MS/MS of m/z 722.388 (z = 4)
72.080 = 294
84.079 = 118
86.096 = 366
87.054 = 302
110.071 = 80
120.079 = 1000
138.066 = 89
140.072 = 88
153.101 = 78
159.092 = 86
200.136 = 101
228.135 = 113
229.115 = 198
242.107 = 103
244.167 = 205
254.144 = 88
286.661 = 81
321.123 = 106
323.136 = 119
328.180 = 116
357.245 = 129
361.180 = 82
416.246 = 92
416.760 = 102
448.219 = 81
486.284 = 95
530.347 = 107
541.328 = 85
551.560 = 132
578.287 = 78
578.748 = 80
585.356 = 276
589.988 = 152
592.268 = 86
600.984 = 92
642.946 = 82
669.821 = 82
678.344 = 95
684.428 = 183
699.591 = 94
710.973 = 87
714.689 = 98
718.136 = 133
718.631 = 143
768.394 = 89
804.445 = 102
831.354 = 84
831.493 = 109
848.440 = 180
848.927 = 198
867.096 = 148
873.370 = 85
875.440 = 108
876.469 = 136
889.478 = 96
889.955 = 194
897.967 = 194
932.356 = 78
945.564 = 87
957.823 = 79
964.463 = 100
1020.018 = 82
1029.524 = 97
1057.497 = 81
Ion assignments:
244.167,y2
357.245,y3
486.284,y4
585.356,y5
684.428,y6
831.493,y7
416.246,y7^2+
228.135,b4^2+
848.440,b15^2+
897.967,b16^2+
1020.018,b18-17^2+
718.136,prec-17^4+
229.115,internal DI
72.080,imm V
86.096,imm L/I
87.054,imm N
110.071,imm H
120.079,imm F
159.092,imm W
Peptide call: K[Carbamyl]VSPWHDIPLHLGDGVFNFVVEIPK (very weak); [Carbamyl]-KVSPWHDIPLHLGDGVFNFVVEIPK (very weak)
The site of the modification is ambiguous.

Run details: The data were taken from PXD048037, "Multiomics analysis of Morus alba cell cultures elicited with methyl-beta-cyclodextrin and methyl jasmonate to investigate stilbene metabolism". Taxon: Morus alba. Sample conditions: material: suspension culture cells; extract: total protein, phenol extraction, tryptic digest. The proteins had been digested by trypsin. MS2 spectra: CID, acquired on 6550 iFunnel Q-TOF LC/MS.